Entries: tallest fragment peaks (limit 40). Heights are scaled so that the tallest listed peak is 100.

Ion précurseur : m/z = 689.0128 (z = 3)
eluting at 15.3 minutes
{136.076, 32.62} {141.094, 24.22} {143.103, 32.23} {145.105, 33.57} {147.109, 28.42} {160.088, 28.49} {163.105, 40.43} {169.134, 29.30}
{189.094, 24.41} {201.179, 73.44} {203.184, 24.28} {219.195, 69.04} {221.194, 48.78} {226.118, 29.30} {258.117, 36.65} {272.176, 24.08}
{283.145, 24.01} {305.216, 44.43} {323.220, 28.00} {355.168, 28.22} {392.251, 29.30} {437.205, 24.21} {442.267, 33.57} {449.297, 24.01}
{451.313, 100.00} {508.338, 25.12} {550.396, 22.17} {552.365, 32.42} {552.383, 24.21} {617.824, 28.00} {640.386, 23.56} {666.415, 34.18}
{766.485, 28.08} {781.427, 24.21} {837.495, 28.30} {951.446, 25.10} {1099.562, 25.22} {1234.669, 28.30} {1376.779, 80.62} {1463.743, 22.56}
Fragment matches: 451.313 [y1] | 617.824 [y8++] | 666.415 [y3] | 781.427 [y4] | 1234.669 [y8]
Sequence: NLMQGSTVPQEVDTNK[iTRAQ8plex]
Assignment confidence: weak
Measured neutral mass: 2064.017 Da

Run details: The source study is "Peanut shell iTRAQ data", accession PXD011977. The biological source of the sample is Arachis hypogaea. Sample conditions: run type: fraction series; material: shell; extract: high-pH reversed-phase peptide fraction; itraq channels: mixed treatment conditions. The protein sample was treated with trypsin for digestion. What were the spectra measured on? TripleTOF 5600.